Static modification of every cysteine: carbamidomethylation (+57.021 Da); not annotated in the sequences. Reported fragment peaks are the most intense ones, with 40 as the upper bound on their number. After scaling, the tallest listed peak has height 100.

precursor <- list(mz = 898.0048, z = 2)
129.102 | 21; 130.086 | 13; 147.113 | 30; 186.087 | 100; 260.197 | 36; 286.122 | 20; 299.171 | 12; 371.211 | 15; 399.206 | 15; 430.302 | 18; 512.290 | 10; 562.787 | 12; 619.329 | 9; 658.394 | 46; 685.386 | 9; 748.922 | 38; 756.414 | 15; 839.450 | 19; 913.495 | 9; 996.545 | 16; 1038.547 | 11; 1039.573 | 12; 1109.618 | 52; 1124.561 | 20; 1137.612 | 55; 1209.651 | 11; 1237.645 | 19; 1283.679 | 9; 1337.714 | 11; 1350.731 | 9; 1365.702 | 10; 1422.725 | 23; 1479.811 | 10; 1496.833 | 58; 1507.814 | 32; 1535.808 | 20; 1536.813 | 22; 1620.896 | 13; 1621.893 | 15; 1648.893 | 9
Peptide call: ANIPGFRPGQVPMGLLK
ID confidence: 0.99
Calculated monoisotopic mass: 1793.9974 Da
Mass error: -1.3 ppm
Intensity explained: 81%
Cleavages seen: 9 of 16
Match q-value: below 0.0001
Assignments:
y1 147.11
y2 260.20
y4 430.30
y6 658.39
y14 1496.83
y14^2 748.92
b2 186.09
b3 299.17
b7 756.41
b10 1038.55
b11 1137.61
b13 1365.70
b14 1422.73
b15 1535.81
b16 1648.89
y1-H2O 129.10
y1-NH3 130.09
y14-NH3 1479.81
a11 1109.62
a13 1337.71
a15 1507.81
a16 1620.90
int(PMG) 286.12
int(PMGL) 399.21
int(PMGLL) 512.29
b15 M+1 1536.81
a16 M+1 1621.89

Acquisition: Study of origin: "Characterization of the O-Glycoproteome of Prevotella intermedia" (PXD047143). Organism of origin: Prevotella intermedia ATCC 25611 = DSM 20706. The sample: strain: ATCC 25611. The peptides come from proteins digested with trypsin. MS/MS acquired on Orbitrap Fusion Lumos.